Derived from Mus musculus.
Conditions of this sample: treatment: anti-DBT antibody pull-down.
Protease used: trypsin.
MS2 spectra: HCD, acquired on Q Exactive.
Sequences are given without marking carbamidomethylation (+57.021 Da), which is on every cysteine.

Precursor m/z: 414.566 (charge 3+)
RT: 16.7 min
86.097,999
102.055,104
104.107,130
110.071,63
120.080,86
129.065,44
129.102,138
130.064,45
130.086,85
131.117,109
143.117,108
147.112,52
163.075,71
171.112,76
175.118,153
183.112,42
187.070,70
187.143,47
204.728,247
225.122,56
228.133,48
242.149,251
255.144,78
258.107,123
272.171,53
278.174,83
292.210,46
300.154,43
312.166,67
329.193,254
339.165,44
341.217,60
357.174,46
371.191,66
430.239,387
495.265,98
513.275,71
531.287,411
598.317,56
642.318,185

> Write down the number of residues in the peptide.
12 residues in total.

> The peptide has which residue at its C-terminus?
Arginine (R).

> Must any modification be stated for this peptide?
No.

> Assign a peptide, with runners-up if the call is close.
LQVAGEITTGPR
Assignment confidence: near certain, 99%

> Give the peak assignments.
imm. L/I at 86.10, imm. E at 102.06, internal-AG at 129.07, internal-VA-CO at 143.12, internal-VA at 171.11, y1 at 175.12, internal-GE at 187.07, b2-NH3 at 225.12, internal-QV at 228.13, b2 at 242.15, y2-NH3 at 255.14, internal-AGE at 258.11, y2 at 272.17, internal-GEI at 300.15, y3-NH3 at 312.17, y3 at 329.19, b3 at 341.22, internal-VAGE at 357.17, internal-AGEI at 371.19, y4 at 430.24, y5-H2O at 513.28, y5 at 531.29, b6 at 598.32

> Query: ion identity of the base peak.
Identity of m/z 86.097: imm. L/I - the immonium ion of leucine or isoleucine.

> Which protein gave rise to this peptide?
Electrogenic aspartate/glutamate antiporter SLC25A12, mitochondrial (Slc25a12, Q8BH59), residues 454 to 465 (shared; other genes: 1).

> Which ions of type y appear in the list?
y1, y2, y3, y4 and y5.

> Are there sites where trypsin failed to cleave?
No missed cleavages.